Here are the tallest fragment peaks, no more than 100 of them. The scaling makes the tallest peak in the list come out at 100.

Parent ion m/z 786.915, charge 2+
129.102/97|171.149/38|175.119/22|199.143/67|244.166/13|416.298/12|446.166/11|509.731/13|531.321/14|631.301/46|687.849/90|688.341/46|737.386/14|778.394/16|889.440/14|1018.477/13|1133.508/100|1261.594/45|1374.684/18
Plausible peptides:
  VVLKDENEDDLKR - confident, 99%
Formula: C66H113N19O25
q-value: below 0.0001
From protein: Aminopeptidase N (A0A7M7QJD4)
Position in protein: 1035-1047
Species: Nasonia vitripennis
Observed mass: 1571.815 Da
Residues whose order the peaks leave open: N7-D9, L11-K12
Matched peaks: 1133.508 -> y9 | 687.849 -> y11++ | 199.143 -> b2 | 631.301 -> y10++ | 1261.594 -> y10 | 171.149 -> a2 | 175.119 -> y1 | 1374.684 -> y11 | 778.394 -> prec-NH3++ | 737.386 -> y12++ | 889.440 -> y7 | 531.321 -> y4 | 1018.477 -> y8 | 416.298 -> y3

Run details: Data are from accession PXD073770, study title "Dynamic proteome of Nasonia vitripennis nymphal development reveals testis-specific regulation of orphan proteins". Species of origin: Nasonia vitripennis. For digestion, trypsin was used. Measured on Q Exactive HF.